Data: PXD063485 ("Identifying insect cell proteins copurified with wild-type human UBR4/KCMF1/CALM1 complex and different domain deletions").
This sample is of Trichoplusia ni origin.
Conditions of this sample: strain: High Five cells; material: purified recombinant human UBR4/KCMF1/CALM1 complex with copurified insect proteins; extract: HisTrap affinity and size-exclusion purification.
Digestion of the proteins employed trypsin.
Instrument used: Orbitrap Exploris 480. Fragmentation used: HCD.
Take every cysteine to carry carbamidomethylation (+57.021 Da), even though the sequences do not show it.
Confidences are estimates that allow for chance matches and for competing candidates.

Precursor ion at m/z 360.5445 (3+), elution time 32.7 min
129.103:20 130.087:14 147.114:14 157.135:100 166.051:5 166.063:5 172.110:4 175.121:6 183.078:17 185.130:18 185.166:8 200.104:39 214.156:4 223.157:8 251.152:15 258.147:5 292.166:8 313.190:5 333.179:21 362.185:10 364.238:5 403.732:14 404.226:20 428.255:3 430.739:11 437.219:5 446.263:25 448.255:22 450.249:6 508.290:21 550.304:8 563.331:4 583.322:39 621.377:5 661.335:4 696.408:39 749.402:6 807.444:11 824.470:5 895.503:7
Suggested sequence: ALAQLHLGEK
Confidence in the match: very strong, 99%
Modified residues: none | Calculated mass: 1078.6135 Da | Share of listed intensity explained: 81% | Species: Trichoplusia ni
Fragment matches: 129.103 [y1-H2O] | 130.087 [y1-NH3] | 147.114 [y1] | 157.135 [a2] | 172.110 [int(AQ-CO)] | 185.130 [b2] | 200.104 [int(AQ)] | 223.157 [int(LH-CO)] | 251.152 [int(LH)] | 258.147 [y2-H2O] | 292.166 [y5^2] | 313.190 [int(LAQ)] | 333.179 [y3] | 364.238 [int(LHL)] | 403.732 [y7-H2O^2] | 404.226 [y7-NH3^2] | 428.255 [y4-H2O] | 437.219 [int(HLGE)] | 446.263 [y4] | 448.255 [y8^2] | 450.249 [int(AQLH)] | 583.322 [y5] | 696.408 [y6] | 807.444 [y7-NH3] | 824.470 [y7] | 895.503 [y8]